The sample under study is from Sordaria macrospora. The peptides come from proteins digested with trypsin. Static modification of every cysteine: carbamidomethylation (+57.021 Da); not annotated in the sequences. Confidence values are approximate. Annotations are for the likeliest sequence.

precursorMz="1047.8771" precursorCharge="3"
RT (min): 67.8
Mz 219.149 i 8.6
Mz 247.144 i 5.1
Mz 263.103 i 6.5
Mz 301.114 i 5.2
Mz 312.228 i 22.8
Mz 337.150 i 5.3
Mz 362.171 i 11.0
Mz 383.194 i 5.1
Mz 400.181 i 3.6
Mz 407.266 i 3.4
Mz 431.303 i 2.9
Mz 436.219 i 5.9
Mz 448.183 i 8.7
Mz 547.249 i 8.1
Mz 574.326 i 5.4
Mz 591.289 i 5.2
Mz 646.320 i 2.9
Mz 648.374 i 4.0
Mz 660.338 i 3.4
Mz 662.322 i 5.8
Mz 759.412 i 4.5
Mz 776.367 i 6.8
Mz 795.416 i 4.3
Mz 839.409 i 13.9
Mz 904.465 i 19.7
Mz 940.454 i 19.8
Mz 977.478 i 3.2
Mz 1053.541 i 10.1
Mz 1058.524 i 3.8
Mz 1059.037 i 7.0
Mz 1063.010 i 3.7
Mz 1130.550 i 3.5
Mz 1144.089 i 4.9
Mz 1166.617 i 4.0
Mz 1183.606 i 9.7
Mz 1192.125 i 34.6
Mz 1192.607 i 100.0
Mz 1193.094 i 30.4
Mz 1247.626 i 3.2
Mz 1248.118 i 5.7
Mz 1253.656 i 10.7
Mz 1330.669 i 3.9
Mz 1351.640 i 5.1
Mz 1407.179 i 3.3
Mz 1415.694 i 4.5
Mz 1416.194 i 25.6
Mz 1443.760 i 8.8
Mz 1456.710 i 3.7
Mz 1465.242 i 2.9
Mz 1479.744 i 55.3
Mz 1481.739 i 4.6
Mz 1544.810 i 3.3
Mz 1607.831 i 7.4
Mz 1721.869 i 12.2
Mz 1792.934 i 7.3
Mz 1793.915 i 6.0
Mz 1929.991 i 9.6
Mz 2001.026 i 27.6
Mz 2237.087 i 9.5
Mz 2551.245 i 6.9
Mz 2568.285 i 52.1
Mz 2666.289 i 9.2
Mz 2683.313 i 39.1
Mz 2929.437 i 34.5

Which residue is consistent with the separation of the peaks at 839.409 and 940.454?
Observed difference: 101.045. Matching residue: threonine (T). Residue mass: 101.048.

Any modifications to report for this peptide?
Nope.

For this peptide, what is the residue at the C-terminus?
Lysine [K].

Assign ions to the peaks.
219.149 int VF-CO | 247.144 int VF | 263.103 int FD | 301.114 int DGQ | 312.228 b3 | 362.171 int VFD | 383.194 int PGID | 407.266 y3 | 448.183 int FDGQ | 574.326 b5 | 591.289 int PGIDAH | 759.412 b7 | 795.416 y14-H2O^2 | 839.409 y7 | 940.454 y8 | 1053.541 y9 | 1058.524 y19^2 | 1166.617 y10 | 1183.606 y22-NH3^2 | 1192.125 y22^2 | 1247.626 y23-NH3^2 | 1248.118 y23-NH3^2 13C | 1253.656 y11 | 1407.179 y26-NH3^2 | 1415.694 y26^2 | 1456.710 y27-NH3^2 | 1465.242 y27^2 | 1479.744 y13 | 1607.831 y14 | 1721.869 y15 | 1792.934 y16 | 1929.991 y17 | 2001.026 y18 | 2551.245 y24-NH3 | 2568.285 y24 | 2666.289 y25-NH3 | 2683.313 y25 | 2929.437 y27

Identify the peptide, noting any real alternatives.
VIVFDGQPGIDAHANKPESLLTGCNTFLK (almost certain)

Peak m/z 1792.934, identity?
That peak, m/z 1792.934, is y16: the last 16 residues (ANKPESLLTGCNTFLK), charge 1+.